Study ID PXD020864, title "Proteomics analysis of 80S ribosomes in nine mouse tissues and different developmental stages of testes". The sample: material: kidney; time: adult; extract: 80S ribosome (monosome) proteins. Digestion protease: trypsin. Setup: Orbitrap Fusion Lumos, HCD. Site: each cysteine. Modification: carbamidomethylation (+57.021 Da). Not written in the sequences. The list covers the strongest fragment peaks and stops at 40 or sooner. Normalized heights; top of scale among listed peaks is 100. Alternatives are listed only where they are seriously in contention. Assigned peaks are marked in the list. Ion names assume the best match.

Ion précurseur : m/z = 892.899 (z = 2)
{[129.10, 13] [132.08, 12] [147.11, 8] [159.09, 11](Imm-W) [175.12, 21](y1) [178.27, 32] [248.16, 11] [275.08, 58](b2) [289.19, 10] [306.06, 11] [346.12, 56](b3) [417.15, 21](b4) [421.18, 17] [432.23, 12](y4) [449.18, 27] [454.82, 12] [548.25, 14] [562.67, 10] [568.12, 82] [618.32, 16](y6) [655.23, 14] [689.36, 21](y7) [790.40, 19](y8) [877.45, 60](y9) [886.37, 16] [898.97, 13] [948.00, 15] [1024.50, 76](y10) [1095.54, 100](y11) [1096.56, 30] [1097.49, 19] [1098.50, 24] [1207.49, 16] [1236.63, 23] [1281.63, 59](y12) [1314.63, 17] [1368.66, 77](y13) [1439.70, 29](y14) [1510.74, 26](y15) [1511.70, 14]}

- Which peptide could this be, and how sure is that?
  NCAASWAFSTASVAADR
How sure: strong

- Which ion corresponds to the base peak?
  For m/z 1095.54, the assignment is y11: the last 11 residues (AFSTASVAADR), charge 1+.

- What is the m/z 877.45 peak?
  m/z 877.45 = y9; the last 9 residues (STASVAADR), charge 1+.

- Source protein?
  Tubulointerstitial nephritis antigen-like (Tinag, Q9WUR0), residues 238 to 254.

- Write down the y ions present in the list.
  y1, y4, y6, y7, y8, y9, y10, y11, y12, y13, y14 and y15.